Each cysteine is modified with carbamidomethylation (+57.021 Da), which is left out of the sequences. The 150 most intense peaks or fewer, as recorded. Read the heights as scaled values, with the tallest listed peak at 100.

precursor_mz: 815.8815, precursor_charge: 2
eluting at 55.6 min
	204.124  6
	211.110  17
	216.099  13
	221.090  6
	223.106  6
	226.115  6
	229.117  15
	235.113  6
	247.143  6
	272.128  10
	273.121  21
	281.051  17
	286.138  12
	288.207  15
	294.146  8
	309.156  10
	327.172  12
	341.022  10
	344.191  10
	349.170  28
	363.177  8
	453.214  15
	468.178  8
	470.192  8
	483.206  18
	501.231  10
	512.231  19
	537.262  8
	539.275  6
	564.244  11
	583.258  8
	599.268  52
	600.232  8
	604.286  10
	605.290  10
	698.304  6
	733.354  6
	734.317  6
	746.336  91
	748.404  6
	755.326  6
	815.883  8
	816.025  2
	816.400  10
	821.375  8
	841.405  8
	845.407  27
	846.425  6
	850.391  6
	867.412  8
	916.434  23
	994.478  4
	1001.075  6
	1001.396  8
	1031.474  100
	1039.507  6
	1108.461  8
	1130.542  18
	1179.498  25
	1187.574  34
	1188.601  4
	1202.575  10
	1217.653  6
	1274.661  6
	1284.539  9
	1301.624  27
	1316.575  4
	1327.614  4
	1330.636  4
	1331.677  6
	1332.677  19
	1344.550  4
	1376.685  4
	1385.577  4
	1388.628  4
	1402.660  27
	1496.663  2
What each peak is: y3+ +SDK (349.17), y4+ +Y (512.23), y5+ +S (599.27), y6+ +F (746.34), y7+ +V (845.41), y8+ +A (916.43), y9+ +D (1031.47), y10+ +V (1130.54), y11+ +G (1187.57), y12+ +N (1301.62), y13+ +T (1402.66), b2+ +EV (229.12), b5+ +TNG (501.23), b2-H2O+ (211.11), b7-NH3+ (698.30), b9-H2O+ (867.41), p++ (815.88), internal TN (216.10), internal VF (247.14), internal TNG (273.12), internal VDA (286.14)
Proposed sequence: EVTNGVDAVFSYSDK
ID confidence: 99%
Formula: C71H107N17O27 | Calculated mass: 1629.7522 Da | Error: -2.3 ppm | Intensity explained: 55% | Bonds covered: 11 of 14 | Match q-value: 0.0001 | Protein: Hemopexin (hpxb, A0A8C7SZC7) | Residues: 301-315 | Neutral mass: 1629.748 Da | Stretches of unproven order: E1-V2, S13-K15

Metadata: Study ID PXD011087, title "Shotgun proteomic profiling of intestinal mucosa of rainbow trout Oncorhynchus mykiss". This sample is of Oncorhynchus mykiss origin. Conditions of this sample: material: posterior intestinal mucosa; treatment: Yersinia ruckeri biotype 1 (CSF007-82) bath exposure; time: 3 days post exposure; extract: FASP tryptic digest. The sample was digested using trypsin. Instrument = TripleTOF 5600.